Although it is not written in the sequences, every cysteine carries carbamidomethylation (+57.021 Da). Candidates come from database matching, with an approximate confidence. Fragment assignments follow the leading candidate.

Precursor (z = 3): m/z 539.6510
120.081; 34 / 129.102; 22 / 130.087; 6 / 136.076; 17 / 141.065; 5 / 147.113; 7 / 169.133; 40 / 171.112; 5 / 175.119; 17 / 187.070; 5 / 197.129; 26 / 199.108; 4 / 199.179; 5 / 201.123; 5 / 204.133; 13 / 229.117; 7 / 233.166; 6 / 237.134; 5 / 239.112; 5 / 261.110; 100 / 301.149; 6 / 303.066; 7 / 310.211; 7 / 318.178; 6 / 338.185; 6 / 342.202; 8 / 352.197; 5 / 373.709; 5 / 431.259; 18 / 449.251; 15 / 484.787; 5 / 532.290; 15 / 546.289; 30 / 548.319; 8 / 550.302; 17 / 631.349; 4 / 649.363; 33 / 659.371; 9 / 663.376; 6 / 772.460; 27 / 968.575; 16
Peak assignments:
  129.102 y1-H2O
  130.087 y1-NH3
  147.113 y1
  171.112 a2
  199.108 b2
  204.133 y2
  301.149 y3-NH3
  310.211 int PVL
  318.178 y3
  342.202 int LID
  352.197 int ITH
  373.709 b7²⁺
  431.259 y4
  449.251 int PITH
  484.787 y9²⁺
  532.290 b5-H2O
  546.289 y5
  548.319 int PITHV
  550.302 b5
  631.349 b6-H2O
  649.363 b6
  659.371 y6
  772.460 y7
  968.575 y9
Putative peptide: TPITHVPVLIDLNGK (confidence 0.98)
Theoretical neutral mass: 1615.9297 Da
Error: +0.9 ppm
Intensity explained: 50%
Bonds covered: 11 of 14
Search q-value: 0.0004
Observed mass: 1615.931 Da
Residues the ladder does not order: T1-P2, I3-H5

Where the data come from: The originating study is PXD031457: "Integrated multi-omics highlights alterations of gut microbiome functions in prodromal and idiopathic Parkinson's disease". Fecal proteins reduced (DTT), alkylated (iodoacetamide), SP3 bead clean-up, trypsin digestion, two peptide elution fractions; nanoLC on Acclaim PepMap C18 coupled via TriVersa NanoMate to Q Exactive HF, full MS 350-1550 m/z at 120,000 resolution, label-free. Conditions of this sample: organism: human gut metagenome; material: feces. Cleaved with trypsin. The peptides were measured on Q Exactive HF.